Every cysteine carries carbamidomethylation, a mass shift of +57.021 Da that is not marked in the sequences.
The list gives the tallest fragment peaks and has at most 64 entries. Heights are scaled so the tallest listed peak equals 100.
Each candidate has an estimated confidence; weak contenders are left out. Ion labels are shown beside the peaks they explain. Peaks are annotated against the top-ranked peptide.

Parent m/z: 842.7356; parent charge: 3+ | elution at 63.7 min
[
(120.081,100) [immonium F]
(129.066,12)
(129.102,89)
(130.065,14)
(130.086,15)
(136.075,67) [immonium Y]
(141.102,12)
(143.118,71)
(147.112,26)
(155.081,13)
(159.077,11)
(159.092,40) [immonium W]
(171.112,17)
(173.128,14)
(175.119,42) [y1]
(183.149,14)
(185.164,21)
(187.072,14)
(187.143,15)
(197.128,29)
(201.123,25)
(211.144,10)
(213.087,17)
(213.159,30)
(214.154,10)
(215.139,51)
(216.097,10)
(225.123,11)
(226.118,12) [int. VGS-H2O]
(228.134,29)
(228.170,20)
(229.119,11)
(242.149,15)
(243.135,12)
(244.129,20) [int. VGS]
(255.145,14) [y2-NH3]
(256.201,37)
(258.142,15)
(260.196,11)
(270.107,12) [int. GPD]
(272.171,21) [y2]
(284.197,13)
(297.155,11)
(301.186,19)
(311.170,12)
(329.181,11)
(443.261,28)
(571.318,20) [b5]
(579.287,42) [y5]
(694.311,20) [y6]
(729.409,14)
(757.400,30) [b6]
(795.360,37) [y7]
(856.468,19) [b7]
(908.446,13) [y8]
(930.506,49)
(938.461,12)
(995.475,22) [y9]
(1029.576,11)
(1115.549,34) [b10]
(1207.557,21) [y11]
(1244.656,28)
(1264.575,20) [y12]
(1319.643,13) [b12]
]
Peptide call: SRDVLWVGSDFGPDSLTDSGYPR - very high
Modifications: none
Formula: C111H164N30O38
Theoretical neutral mass: 2525.1823 Da
Precursor mass error: +1.1 ppm
Backbone bonds with an ion: 13 of 22
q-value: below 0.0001
From protein: Prolyl endopeptidase (PTTT1_LOCUS8870, A0A8J9S1I5)
Protein positions: 244-266
Neutral mass: 2525.185 Da

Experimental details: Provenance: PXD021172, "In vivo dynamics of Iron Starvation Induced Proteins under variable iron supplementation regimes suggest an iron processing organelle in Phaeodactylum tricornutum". In terms of species, the sample is from Phaeodactylum tricornutum. The proteins had been digested by trypsin. Instrument for these spectra: Q Exactive Plus.